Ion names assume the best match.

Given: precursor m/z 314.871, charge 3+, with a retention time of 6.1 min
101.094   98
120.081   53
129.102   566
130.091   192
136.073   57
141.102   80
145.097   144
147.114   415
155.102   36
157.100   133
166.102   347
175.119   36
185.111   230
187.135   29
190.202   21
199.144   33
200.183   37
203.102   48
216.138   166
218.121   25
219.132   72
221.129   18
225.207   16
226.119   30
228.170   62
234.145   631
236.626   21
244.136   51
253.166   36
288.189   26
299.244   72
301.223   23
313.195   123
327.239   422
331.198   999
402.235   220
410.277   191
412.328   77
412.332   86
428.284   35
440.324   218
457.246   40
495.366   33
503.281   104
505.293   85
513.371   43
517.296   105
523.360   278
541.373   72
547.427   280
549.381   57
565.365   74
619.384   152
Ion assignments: 147.114: y1 +K, 234.145: y2 +S, 331.198: y3 +P, 166.102: y3++, 402.235: y4 +A, 503.281: y5 +T, 228.170: b2 +KV, 327.239: b3 +V, 440.324: b4 +I, 541.373: b5 +T, 129.102: y1-H2O, 157.100: y3-H2O++, 523.360: b5-H2O, 299.244: a3, 412.328: a4, 199.144: internal VV
Suggested sequence: KVVITAPSK (almost certain, 99%)
Elemental formula: C43H79N11O12
Calculated monoisotopic mass: 941.5910 Da
Share of listed intensity explained: 62%
Bond coverage: 7 of 8
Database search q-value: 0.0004
Observed mass: 941.591 Da
Residues whose order the peaks leave open: K1-V2

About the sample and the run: Peptides were produced with trypsin as the protease.